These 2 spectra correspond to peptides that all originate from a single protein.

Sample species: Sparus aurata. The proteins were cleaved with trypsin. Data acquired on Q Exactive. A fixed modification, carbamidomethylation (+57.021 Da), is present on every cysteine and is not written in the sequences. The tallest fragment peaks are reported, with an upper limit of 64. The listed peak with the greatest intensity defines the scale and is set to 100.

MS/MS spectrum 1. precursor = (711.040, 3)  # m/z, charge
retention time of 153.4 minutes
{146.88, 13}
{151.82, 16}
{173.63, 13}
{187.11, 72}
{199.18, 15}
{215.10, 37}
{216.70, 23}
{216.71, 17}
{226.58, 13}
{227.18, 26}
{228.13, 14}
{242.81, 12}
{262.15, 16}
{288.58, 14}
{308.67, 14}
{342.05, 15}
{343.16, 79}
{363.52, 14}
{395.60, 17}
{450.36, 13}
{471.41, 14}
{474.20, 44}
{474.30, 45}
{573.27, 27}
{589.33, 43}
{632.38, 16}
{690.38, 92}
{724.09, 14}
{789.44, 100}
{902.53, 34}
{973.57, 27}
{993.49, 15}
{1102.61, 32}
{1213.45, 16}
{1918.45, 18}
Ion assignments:
262.15 y2 +SR
474.30 y4 +LV
589.33 y5 +D
690.38 y6 +T
789.44 y7 +V
902.53 y8 +I
973.57 y9 +A
1102.61 y10 +E
215.10 b2 +DV
343.16 b3 +Q
474.20 b4 +M
573.27 b5 +V
187.11 a2
228.13 int VQ
Proposed peptides:
1) DVQMVQSQIEAIVTDLVSR, probability 0.99

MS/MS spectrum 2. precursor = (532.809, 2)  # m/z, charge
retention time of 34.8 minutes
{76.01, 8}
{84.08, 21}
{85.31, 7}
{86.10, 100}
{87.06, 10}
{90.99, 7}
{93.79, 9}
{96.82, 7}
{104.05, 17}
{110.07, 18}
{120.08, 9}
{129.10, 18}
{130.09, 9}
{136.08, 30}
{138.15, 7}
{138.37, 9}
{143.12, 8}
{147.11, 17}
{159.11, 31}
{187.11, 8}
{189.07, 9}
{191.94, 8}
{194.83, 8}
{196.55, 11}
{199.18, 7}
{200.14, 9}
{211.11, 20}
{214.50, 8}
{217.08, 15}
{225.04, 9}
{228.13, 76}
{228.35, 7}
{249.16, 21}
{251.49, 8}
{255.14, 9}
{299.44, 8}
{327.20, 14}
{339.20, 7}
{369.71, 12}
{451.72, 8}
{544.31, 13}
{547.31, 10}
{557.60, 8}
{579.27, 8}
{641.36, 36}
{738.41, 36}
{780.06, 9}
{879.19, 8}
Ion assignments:
147.11 y1 +K
544.31 y5
641.36 y6 +P
738.41 y7 +P
369.71 y7 2+
228.13 b2 +IN
327.20 b3 +V
129.10 y1-H2O
130.09 y1-NH3
211.11 b2-NH3
200.14 a2
159.11 int SV-CO
187.11 int SV
84.08 immonium K-NH3
86.10 immonium L/I
87.06 immonium N
Proposed peptides:
1) INVPPPSVNK, probability 0.99

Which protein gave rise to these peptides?
Vigilin (HDLBP, A0A671VJ82).

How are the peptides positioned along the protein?
INVPPPSVNK (260-269), DVQMVQSQIEAIVTDLVSR (420-438).

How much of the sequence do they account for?
covered=29; length=1274 residues; coverage=2%